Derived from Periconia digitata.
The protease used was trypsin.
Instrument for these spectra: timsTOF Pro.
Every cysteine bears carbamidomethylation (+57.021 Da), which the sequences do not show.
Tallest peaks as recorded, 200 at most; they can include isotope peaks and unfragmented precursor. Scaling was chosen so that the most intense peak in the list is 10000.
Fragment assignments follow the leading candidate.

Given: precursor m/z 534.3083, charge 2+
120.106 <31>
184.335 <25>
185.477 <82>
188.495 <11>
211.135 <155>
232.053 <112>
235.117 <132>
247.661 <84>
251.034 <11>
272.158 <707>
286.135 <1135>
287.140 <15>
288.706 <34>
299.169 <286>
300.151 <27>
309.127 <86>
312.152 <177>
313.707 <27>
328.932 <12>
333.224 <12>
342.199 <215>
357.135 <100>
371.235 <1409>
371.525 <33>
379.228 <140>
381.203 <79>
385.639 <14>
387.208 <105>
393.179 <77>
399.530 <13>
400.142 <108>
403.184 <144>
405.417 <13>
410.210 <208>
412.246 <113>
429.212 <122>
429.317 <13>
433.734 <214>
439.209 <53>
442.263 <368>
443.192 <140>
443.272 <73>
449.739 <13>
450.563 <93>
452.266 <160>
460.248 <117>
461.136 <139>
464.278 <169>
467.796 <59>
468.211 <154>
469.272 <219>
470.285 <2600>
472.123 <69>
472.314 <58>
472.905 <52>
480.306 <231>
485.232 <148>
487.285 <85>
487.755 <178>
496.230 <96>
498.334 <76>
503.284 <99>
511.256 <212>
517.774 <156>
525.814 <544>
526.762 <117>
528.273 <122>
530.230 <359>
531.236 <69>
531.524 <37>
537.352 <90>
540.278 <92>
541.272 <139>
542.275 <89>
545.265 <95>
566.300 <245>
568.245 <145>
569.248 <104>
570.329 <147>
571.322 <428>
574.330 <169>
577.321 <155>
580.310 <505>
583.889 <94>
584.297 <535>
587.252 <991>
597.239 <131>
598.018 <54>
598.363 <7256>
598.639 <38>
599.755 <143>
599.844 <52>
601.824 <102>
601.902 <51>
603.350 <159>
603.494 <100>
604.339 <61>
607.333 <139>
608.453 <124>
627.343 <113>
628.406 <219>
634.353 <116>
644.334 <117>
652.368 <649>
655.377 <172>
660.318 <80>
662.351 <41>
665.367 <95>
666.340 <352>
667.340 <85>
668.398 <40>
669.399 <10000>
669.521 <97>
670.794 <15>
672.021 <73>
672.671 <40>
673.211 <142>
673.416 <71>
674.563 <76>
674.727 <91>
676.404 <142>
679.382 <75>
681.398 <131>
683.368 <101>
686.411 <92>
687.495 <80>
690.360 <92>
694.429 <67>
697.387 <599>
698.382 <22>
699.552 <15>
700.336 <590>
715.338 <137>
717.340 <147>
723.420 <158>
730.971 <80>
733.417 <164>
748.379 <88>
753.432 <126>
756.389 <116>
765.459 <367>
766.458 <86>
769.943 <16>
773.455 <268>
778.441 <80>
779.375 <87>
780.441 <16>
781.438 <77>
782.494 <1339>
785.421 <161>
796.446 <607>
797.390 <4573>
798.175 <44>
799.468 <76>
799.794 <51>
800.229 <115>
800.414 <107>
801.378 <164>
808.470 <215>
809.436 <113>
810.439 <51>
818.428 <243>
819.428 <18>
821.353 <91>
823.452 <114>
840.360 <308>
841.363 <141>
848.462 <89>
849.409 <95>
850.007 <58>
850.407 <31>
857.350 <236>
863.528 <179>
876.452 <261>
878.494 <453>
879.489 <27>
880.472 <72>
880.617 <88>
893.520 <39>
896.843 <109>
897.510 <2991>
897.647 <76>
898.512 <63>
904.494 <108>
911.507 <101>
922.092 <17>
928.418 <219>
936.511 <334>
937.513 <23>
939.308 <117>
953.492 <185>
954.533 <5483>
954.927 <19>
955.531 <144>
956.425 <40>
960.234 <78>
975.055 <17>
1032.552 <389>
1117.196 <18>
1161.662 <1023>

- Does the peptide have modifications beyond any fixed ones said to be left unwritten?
  Nope.

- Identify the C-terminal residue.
  Arginine, i.e. R.

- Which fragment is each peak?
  {"371.235": "y3", "598.363": "y5", "669.399": "y6", "782.494": "y7", "897.510": "y8", "954.533": "y9", "286.135": "b3", "697.387": "b7", "796.446": "b8", "893.520": "b9", "652.368": "y6-17", "765.459": "y7-17", "880.472": "y8-17", "936.511": "y9-18", "381.203": "b4-18", "580.310": "b6-18", "679.382": "b7-18", "778.441": "b8-18", "299.169": "int AQV", "300.151": "int DLA", "287.140": "b3 iso1", "766.458": "y7-17 iso1", "898.512": "y8 iso1", "937.513": "y9-18 iso1", "955.531": "y9 iso1"}

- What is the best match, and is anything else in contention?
  LGDLAQVVPR
Match confidence: confident

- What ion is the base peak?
  m/z 669.399: y6, the last 6 residues (AQVVPR), charge 1+.

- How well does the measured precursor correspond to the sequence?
  m/z (calc) = 534.3140; error = -10.7 ppm.